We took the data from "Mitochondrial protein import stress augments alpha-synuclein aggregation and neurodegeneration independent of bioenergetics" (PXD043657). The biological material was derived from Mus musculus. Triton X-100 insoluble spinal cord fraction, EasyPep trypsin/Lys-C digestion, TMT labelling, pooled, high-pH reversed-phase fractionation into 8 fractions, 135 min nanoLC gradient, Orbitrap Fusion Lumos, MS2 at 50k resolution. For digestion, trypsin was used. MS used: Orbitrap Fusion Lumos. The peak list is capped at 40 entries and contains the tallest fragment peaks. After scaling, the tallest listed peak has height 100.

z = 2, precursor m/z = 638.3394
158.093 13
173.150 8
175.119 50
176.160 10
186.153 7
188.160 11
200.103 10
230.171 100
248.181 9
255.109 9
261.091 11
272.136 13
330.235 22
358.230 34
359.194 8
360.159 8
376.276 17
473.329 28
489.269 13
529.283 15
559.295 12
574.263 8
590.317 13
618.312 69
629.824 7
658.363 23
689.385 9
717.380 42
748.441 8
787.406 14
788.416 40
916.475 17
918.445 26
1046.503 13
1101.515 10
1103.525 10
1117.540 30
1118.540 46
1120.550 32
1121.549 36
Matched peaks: 158.093 y1-NH3, 175.119 y1, 200.103 int AQ, 230.171 whole tag, 261.091 int ME, 272.136 y2-NH3, 330.235 a1, 358.230 b1, 360.159 int MEV, 489.269 b2, 559.295 y5, 590.317 a3, 618.312 b3, 629.824 parent-NH3 2+, 658.363 y6, 689.385 a4, 717.380 b4, 787.406 y7, 788.416 b5, 916.475 b6, 918.445 y8
Top hit: (tmt)-QMEVAQANR (prob. 99%)
Modifications: a TMT 6/10/11-plex tag on the N-terminus
Chemical formula: C49[13C]4H91N16[15N]O17S
Calculated monoisotopic mass: 1274.6604 Da
Precursor mass error: +3.0 ppm
Intensity explained: 63%
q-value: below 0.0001
Taxon: Mus musculus
Precursor neutral mass: 1274.664 Da
Residues whose order the peaks leave open: A7-N8